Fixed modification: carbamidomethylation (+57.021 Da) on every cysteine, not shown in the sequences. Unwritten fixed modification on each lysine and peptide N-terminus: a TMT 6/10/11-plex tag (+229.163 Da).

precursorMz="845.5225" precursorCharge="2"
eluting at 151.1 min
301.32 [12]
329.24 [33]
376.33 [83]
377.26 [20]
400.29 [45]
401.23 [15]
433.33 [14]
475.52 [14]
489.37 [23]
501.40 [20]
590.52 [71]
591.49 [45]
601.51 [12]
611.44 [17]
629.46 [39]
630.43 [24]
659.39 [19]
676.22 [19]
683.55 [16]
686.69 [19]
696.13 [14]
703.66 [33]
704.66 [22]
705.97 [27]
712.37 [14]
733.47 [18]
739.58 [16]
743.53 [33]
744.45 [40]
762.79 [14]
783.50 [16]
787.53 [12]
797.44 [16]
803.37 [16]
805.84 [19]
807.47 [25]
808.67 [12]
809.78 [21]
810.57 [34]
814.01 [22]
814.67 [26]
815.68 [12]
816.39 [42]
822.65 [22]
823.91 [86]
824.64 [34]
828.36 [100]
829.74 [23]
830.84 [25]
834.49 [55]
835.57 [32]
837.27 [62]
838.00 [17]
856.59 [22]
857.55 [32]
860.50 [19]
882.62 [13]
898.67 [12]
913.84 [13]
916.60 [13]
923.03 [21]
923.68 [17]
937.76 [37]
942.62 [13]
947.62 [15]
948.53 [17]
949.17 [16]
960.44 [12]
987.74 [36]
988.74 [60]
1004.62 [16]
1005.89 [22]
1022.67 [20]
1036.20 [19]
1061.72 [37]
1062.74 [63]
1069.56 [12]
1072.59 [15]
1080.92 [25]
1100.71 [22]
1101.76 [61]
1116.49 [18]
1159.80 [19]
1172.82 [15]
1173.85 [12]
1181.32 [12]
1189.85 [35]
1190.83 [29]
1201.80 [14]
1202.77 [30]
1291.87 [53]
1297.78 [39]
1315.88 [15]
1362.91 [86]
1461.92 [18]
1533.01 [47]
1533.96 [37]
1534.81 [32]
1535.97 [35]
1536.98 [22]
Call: VATQGGIMITIK
Posterior probability: 99%
Mods: only the fixed ones | Chemical formula: C70[13C]8H138N16[15N]2O20S | Intensity explained: 26% | Taxon: Homo sapiens | Observed mass: 1689.030 Da | Residues the ladder does not order: none
Annotation: [(301.32, "a1"), (329.24, "b1"), (376.33, "y1"), (377.26, "y1 isotope"), (400.29, "b2"), (401.23, "b2 isotope"), (489.37, "y2"), (501.40, "b3"), (590.52, "y3"), (601.51, "a4"), (611.44, "b4-H2O"), (629.46, "b4"), (703.66, "y4"), (743.53, "b6"), (834.49, "y5"), (835.57, "y5 isotope"), (856.59, "b7"), (947.62, "y6"), (1004.62, "y7"), (1061.72, "y8"), (1100.71, "b9"), (1189.85, "y9"), (1190.83, "y9 isotope"), (1201.80, "b10")]

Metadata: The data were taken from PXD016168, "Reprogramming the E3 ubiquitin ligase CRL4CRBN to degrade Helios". This one is from Homo sapiens. Experimental condition: run type: fraction series; strain: Jurkat; material: cells; health: T-cell acute lymphoblastic leukemia cell line; time: 4 hours; tmt channels: vehicle (DMSO) x3, ALV1 1 µM, ALV2 1 µM; fraction: 19. Proteolysis: trypsin. Fragmentation by CID; spectra measured on Orbitrap Fusion Lumos. Fragment tolerance: 0.5 m/z.